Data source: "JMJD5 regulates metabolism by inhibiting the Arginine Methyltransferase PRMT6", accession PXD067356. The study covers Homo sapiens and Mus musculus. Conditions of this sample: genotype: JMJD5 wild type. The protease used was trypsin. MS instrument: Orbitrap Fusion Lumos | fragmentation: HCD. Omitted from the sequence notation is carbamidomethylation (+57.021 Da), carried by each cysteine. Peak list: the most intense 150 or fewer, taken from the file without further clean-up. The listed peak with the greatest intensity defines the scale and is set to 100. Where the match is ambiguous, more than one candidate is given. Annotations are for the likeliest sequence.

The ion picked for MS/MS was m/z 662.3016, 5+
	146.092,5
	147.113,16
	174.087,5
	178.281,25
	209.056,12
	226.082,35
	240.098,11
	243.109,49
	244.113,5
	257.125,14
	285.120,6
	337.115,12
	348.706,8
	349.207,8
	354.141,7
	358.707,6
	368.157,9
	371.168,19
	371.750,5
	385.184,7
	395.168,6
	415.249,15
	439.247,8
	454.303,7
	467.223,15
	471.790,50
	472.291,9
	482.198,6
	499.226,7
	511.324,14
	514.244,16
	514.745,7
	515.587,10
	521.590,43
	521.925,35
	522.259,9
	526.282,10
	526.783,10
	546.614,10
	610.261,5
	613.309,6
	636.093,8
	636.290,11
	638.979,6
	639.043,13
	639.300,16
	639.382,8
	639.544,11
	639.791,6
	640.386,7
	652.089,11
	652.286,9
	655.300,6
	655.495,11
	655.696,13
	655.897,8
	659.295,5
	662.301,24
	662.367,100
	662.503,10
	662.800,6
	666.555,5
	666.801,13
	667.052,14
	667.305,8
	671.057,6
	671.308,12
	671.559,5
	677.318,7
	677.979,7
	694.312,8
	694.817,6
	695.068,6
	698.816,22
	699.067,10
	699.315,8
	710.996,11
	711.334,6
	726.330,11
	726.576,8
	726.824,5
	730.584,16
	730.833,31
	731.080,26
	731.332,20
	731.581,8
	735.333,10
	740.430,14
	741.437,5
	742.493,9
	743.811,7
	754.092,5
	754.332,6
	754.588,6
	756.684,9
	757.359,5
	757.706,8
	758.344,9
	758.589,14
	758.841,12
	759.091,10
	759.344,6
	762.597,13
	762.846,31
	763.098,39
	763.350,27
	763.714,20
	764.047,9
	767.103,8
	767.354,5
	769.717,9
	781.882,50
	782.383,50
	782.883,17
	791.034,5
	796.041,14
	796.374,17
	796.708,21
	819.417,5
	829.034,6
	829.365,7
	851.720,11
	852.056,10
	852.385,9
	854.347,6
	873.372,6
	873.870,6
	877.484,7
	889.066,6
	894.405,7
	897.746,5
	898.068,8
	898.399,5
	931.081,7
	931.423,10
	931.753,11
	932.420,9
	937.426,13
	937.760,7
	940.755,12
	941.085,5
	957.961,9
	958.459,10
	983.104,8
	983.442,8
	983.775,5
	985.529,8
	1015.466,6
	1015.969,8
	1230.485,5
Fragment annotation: 147.113 y_1, 454.303 y_4, 511.324 y_5, 740.430 y_7, 877.484 y_8, 439.247 y_8²⁺, 526.282 y_10²⁺, 781.882 y_15²⁺, 521.590 y_15³⁺, 957.961 y_19²⁺, 638.979 y_19³⁺, 1015.466 y_20²⁺, 677.318 y_20³⁺, 710.996 y_21³⁺, 756.684 y_22³⁺, 851.720 y_25³⁺, 894.405 y_26³⁺, 243.109 b_2, 371.168 b_3, 499.226 b_4, 873.372 b_16²⁺, 226.082 b_2-NH3, 354.141 b_3-NH3, 482.198 b_4-NH3, 610.261 b_5-NH3, 662.301 p⁵⁺, 385.184 QQQ internal, 244.113 b_2 iso1, 521.925 y_15³⁺ iso1, 522.259 y_15³⁺ iso2, 526.783 y_10²⁺ iso1, 662.503 p⁵⁺ iso1, 711.334 y_21³⁺ iso1, 741.437 y_7 iso1, 782.383 y_15²⁺ iso1, 782.883 y_15²⁺ iso2, 852.056 y_25³⁺ iso1, 852.385 y_25³⁺ iso2, 873.870 b_16²⁺ iso1, 958.459 y_19²⁺ iso1, 1015.969 y_20²⁺ iso1
Plausible peptides:
1. NQQQQQGNNHTN(deam)GTGHPGNQDSSHTQGPPLK - fairly confident, 90%
Chemical formula: C132H203N49O52 | Calculated monoisotopic mass: 3306.4747 Da | Error: -0.9 ppm | Intensity explained: 32% | Backbone bonds with an ion: 16 of 30 | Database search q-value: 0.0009 | Protein's organism: Homo sapiens | Observed mass: 3306.472 Da | Residues whose order the peaks leave open: N1-Q2, G7-N9, G13-H16, P17-D21, T25-Q26, P28-L30